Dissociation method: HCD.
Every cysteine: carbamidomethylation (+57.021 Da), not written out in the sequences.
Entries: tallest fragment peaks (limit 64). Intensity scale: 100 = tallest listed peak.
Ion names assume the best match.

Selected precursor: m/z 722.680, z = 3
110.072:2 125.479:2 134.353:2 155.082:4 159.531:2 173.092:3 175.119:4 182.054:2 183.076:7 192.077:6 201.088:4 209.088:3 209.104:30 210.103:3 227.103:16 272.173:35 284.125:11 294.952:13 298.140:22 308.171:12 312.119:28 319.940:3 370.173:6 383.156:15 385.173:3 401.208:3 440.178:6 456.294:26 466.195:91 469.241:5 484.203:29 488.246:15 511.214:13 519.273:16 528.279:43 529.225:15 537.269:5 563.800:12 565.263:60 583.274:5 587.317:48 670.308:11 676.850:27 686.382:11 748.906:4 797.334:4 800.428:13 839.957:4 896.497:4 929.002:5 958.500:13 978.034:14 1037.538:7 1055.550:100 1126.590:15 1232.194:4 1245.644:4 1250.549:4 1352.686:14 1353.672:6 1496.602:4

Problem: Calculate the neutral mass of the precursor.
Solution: It is 2165.018 Da, since (m/z − 1.00728) × 3 gives that value.

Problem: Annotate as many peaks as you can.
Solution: 155.082 -> a2, 173.092 -> AT internal, 175.119 -> y1, 183.076 -> b2, 201.088 -> AE internal, 227.103 -> PE internal, 272.173 -> y2, 284.125 -> a3, 298.140 -> PEA internal, 312.119 -> b3, 370.173 -> PGTN internal, 383.156 -> b4, 385.173 -> SPEA internal, 466.195 -> b5-18, 469.241 -> PGTNV internal, 484.203 -> b5, 488.246 -> y4, 519.273 -> y10-18^2, 528.279 -> y10^2, 563.800 -> y11^2, 565.263 -> b6-18, 583.274 -> b6, 587.317 -> y5, 670.308 -> b7, 676.850 -> y13^2, 686.382 -> y6, 797.334 -> b9-17, 800.428 -> y7, 958.500 -> y9, 1037.538 -> y10-18, 1055.550 -> y10, 1126.590 -> y11, 1352.686 -> y13

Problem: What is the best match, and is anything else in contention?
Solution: (-17.03)-QAEATVSGSPEAPGTNVVSEPR - 99%

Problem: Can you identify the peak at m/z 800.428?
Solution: It is y7 at m/z 800.428: the last 7 residues (NVVSEPR), charge 1+.

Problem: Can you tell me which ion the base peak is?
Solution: You are looking at y10 at m/z 1055.550, which corresponds to the last 10 residues (PGTNVVSEPR), charge 1+.